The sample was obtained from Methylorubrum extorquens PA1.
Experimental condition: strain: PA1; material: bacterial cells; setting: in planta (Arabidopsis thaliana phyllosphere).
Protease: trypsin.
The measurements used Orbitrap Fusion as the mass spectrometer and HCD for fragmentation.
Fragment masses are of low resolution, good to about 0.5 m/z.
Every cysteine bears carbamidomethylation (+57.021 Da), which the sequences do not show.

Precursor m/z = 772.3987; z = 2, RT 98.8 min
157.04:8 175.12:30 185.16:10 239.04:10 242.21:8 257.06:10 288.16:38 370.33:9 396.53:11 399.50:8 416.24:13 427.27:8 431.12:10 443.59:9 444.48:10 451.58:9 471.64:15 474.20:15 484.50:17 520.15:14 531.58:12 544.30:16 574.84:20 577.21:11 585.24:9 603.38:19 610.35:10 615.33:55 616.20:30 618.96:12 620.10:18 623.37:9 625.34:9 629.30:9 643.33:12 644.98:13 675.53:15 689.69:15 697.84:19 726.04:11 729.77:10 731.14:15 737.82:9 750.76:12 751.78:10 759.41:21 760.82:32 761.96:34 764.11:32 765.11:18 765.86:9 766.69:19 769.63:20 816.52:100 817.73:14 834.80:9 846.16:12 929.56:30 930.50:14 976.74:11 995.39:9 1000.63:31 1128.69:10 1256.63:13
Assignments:
mz,ion
474.20,y4
603.38,y5
759.41,y7
816.52,y8
929.56,y9
1000.63,y10
1128.69,y11
416.24,b3
544.30,b4
615.33,b5
175.12,y1 or b1
288.16,b2 or y2
1256.63,b12 or y12
930.50,y9 iso1
Peptide: (+43.01)-MLQQAIGGVEGEIR
Estimated probability: 0.90
Mods: carbamylation on the N-terminus
Theoretical neutral mass: 1542.7824 Da
Precursor error: +0.3 ppm
Matched intensity: 37%
Bond coverage: 7 of 13
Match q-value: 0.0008
Precursor neutral mass: 1542.783 Da